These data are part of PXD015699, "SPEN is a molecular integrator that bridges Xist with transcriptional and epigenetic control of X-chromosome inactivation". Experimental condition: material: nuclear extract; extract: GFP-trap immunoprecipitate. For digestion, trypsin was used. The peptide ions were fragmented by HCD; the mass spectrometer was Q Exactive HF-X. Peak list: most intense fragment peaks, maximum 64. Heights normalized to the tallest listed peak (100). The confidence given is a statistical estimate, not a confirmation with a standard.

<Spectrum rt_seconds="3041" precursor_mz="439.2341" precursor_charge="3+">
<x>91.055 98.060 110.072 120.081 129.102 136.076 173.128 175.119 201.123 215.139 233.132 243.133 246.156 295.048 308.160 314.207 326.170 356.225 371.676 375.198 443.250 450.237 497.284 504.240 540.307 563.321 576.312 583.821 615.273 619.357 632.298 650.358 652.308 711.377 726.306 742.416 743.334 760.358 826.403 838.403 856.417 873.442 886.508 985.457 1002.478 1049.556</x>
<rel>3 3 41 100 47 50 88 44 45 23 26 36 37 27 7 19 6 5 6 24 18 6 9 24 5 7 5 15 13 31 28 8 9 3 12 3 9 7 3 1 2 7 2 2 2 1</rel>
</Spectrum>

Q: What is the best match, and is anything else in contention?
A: {"SLLEIQQEEAR": "near certain, 99%"}

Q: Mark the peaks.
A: 173.128 -> a2 | 175.119 -> y1 | 201.123 -> b2 | 215.139 -> int LE-CO | 243.133 -> int LE | 246.156 -> y2 | 314.207 -> b3 | 371.676 -> y6-H2O++ | 375.198 -> y3 | 443.250 -> b4 | 504.240 -> y4 | 615.273 -> y5-NH3 | 632.298 -> y5 | 743.334 -> y6-NH3 | 760.358 -> y6 | 856.417 -> y7-NH3 | 873.442 -> y7 | 985.457 -> y8-NH3 | 1002.478 -> y8

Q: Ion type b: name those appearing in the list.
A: b2, b3 and b4.